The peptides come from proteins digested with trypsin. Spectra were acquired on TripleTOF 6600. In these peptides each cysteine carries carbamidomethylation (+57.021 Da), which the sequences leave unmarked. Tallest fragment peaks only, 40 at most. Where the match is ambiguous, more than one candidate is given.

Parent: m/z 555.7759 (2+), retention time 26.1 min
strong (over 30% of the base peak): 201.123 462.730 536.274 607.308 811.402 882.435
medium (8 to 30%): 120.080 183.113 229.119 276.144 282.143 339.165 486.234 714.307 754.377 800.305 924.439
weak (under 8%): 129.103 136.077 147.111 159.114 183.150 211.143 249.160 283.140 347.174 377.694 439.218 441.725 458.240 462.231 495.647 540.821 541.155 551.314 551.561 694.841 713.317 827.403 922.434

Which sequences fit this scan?
EVAGFAPYEK (99%)

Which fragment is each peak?
882.435 y8
607.308 y5
811.402 y7
536.274 y4
201.123 a2
754.377 y6
339.165 b4-18
486.234 b5-18
120.080 immonium F
282.143 b3-18
229.119 b2
377.694 y6^2+
129.103 y1-18
147.111 y1
136.077 immonium Y
441.725 y8^2+
347.174 AGFA internal
439.218 y3

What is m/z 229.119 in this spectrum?
At m/z 229.119: b2, corresponding to the first 2 residues (EV), charge 1+.

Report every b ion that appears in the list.
b2.

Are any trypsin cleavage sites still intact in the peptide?
Missed sites: 0.